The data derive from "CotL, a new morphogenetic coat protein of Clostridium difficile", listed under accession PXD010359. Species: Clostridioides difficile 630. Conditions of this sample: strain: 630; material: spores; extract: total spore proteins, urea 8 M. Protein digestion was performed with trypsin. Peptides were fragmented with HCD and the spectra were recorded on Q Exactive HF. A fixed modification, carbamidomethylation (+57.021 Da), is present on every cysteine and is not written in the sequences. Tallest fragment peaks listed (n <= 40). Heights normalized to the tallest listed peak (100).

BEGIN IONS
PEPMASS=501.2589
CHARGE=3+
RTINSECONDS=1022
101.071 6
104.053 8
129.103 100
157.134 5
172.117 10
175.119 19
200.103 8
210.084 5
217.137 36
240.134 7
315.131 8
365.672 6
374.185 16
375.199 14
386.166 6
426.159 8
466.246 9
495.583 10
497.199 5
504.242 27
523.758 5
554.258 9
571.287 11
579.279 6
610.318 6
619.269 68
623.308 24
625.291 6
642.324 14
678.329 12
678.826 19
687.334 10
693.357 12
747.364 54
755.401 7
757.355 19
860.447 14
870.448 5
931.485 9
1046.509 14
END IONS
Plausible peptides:
1. KQAQDAIKDEAER	0.99
Modified residues: none
Elemental formula: C61H104N20O24
Calculated monoisotopic mass: 1500.7532 Da
Precursor error: +1.1 ppm
Matched intensity: 65%
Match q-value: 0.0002
Source protein: Small ribosomal subunit protein uS2 (rpsB, Q185S8)
Residues: 74-86
Species: Clostridioides difficile
Order not shown by the fragments: A3-Q4, A11-E12
Peaks accounted for: y5 619.269; y6 747.364; y4 504.242; y11^2 623.308; y12-NH3^2 678.826; y1 175.119; y6^2 374.185; y9 1046.509; y7 860.447; y3 375.199; b6 642.324; y12-H2O^2 678.329; b5 571.287; p-NH3^3 495.583; y12^2 687.334; y8^2 466.246; b5-NH3 554.258; y8 931.485; int. AQD 315.131; int. QA 200.103; b2-NH3 240.134; b7 755.401; y10-NH3^2 579.279; b6-NH3 625.291; int. AQDA 386.166; y6-NH3^2 365.672; immonium Q 101.071; y9^2 523.758